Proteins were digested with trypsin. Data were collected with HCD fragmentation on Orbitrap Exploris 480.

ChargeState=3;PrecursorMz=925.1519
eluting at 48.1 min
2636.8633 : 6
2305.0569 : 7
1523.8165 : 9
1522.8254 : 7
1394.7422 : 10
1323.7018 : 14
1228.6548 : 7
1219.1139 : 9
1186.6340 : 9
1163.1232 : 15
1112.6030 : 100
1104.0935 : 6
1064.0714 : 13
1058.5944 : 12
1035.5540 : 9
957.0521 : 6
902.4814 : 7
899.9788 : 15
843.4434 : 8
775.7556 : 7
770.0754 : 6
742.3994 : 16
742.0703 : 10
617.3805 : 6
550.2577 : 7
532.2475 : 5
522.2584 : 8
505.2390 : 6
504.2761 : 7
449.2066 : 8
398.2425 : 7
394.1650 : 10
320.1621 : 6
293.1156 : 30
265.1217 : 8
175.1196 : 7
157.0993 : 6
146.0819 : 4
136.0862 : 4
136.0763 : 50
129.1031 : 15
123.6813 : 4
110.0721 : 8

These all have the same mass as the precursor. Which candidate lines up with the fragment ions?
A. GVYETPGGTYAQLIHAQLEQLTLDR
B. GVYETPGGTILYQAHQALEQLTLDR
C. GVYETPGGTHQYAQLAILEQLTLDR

Choice B, GVYETPGGTILYQAHQALEQLTLDR. b and y ion matches: 12 for A, 17 for B and 10 for C.

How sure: near certain
Peak identities:
175.1196  y1
504.2761  y4
1058.5944  y9
1186.6340  y10
1323.7018  y11
1394.7422  y12
1522.8254  y13
843.4434  y14²⁺
899.9788  y15²⁺
1035.5540  y18²⁺
1064.0714  y19²⁺
1112.6030  y20²⁺
1163.1232  y21²⁺
157.0993  b2
320.1621  b3
449.2066  b4
550.2577  b5
1104.0935  y20-NH3²⁺
1219.1139  y22-NH3²⁺
532.2475  b5-H2O
129.1031  a2
522.2584  a5
265.1217  internal YE-CO
293.1156  internal YE
394.1650  internal YET
110.0721  Imm-H
136.0763  Imm-Y
1523.8165  y13 iso1